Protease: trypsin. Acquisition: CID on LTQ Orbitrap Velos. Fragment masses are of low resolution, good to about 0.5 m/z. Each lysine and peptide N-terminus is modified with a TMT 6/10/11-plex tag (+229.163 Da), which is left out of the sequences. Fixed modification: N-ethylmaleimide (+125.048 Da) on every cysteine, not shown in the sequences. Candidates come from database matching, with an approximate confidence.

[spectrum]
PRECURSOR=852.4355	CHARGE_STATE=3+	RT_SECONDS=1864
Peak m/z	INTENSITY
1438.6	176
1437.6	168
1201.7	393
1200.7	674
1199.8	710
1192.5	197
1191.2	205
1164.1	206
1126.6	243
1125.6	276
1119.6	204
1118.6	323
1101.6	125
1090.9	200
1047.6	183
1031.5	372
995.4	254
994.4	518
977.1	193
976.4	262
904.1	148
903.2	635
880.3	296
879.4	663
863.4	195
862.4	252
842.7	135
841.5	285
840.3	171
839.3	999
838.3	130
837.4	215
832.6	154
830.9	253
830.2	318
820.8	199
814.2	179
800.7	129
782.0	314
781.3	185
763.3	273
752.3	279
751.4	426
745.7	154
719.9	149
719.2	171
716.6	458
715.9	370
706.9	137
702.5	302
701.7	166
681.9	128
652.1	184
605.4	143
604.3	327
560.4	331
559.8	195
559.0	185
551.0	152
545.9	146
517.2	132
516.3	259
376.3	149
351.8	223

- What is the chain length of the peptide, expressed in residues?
  A total of 15 residues.

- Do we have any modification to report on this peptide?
  No.

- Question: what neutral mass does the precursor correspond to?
  2554.285 Da, from (m/z − 1.00728) × 3.

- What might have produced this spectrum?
  KDNSQSPSQMDQFCK - confident

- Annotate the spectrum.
  y2 at 604.3 | y3 at 751.4 | y4 at 879.4 | y5 at 994.4 | y6 at 1125.6 | y9 at 1437.6 | y9(2+) at 719.2 | y10(2+) at 763.3 | b2 at 702.5 | b2(2+) at 351.8 | b5 at 1031.5 | b5(2+) at 516.3 | b6 at 1118.6 | b6(2+) at 559.8 | b8(2+) at 652.1 | b9(2+) at 715.9 | b10(2+) at 781.3 | b11(2+) at 839.3 | b12(2+) at 903.2 | y4-NH3 at 862.4 | b6-NH3 at 1101.6 | b9-H2O(2+) at 706.9 | y1 or y3(2+) at 376.3 | y2 13C at 605.4 | y4 13C at 880.3 | y5 13C at 995.4 | b6 13C at 1119.6 | y6 13C at 1126.6 | y9 13C at 1438.6

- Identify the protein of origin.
  Ras-related protein Rab-32 (Rab32, Q9CZE3), residues 147 to 161.